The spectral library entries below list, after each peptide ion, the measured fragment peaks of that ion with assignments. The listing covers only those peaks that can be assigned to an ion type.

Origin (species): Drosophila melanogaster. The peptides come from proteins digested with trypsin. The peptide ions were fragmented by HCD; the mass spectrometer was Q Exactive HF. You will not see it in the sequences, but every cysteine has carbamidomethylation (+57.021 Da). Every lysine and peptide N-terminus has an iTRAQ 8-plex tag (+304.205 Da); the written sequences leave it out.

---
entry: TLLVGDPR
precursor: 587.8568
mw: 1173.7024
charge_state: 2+
Mz: [112.086,158.089,175.117,254.160,255.142,272.169,305.207,406.252,491.340,501.321,519.336,604.422,632.419,731.488,903.530]
ab: [0.043,0.054,0.350,0.036,0.087,1.000,0.048,0.066,0.015,0.017,0.046,0.015,0.046,0.014,0.065]
ann: ["immonium R-17","y1-17","y1","y2-18","y2-17","y2","whole tag","b1","a2","b2-18","b2","a3","b3","b4","b6"]
Certainty: 99%

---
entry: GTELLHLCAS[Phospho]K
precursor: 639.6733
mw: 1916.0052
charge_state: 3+
Mz: [102.055,110.071,305.209,362.230,445.262,451.316,463.280,478.275,520.332,564.325,591.367,592.316,677.406,705.404,751.401,790.490,818.486,864.488]
ab: [0.074,1.000,0.113,0.055,0.016,0.127,0.019,0.076,0.060,0.019,0.055,0.183,0.027,0.207,0.067,0.023,0.212,0.052]
ann: ["immonium E","immonium H","whole tag","b1","b2-18","y1","b2","b6^2","y2-98","a3","y3-98","b3","a4","b4","y4-98","a5","b5","y5-98"]
Certainty: 99%